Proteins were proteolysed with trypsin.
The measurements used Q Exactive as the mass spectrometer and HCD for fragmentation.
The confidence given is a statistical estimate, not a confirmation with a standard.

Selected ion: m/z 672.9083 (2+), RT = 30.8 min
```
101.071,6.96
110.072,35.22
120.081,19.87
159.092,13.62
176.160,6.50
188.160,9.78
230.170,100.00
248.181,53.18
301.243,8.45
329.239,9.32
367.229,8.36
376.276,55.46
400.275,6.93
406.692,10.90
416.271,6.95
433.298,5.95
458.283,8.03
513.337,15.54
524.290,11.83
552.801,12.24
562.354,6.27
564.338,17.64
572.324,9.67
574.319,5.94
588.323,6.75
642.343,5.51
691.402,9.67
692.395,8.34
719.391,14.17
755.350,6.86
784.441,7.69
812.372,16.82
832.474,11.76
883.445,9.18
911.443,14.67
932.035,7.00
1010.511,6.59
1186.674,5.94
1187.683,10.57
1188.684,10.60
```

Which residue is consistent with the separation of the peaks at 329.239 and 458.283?
The distance between the peaks is 129.044, which fits the residue mass of glutamate (E), 129.043.

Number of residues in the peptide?
A total of 7 residues.

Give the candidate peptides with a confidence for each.
1) (tmt)-VENFIHK(tmt) (99%)

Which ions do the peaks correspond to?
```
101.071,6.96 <?>
110.072,35.22 <Imm-H>
120.081,19.87 <Imm-F>
159.092,13.62 <?>
176.160,6.50 <?>
188.160,9.78 <?>
230.170,100.00 <tag ion>
248.181,53.18 <?>
301.243,8.45 <a1>
329.239,9.32 <b1>
367.229,8.36 <?>
376.276,55.46 <y1>
400.275,6.93 <?>
406.692,10.90 <?>
416.271,6.95 <?>
433.298,5.95 <?>
458.283,8.03 <b2>
513.337,15.54 <y2>
524.290,11.83 <?>
552.801,12.24 <?>
562.354,6.27 <?>
564.338,17.64 <?>
572.324,9.67 <b3>
574.319,5.94 <?>
588.323,6.75 <?>
642.343,5.51 <?>
691.402,9.67 <a4>
692.395,8.34 <?>
719.391,14.17 <b4>
755.350,6.86 <?>
784.441,7.69 <?>
812.372,16.82 <?>
832.474,11.76 <b5>
883.445,9.18 <?>
911.443,14.67 <?>
932.035,7.00 <?>
1010.511,6.59 <?>
1186.674,5.94 <?>
1187.683,10.57 <?>
1188.684,10.60 <?>
```

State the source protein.
Phosphatidylinositol transfer protein alpha isoform (PITPNA, Q00169), residues 209 to 215.

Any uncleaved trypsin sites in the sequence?
Zero missed sites.

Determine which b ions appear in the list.
b1, b2, b3, b4 and b5.

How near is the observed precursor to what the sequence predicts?
theoretical_mz=672.9056; error=+4.0 ppm.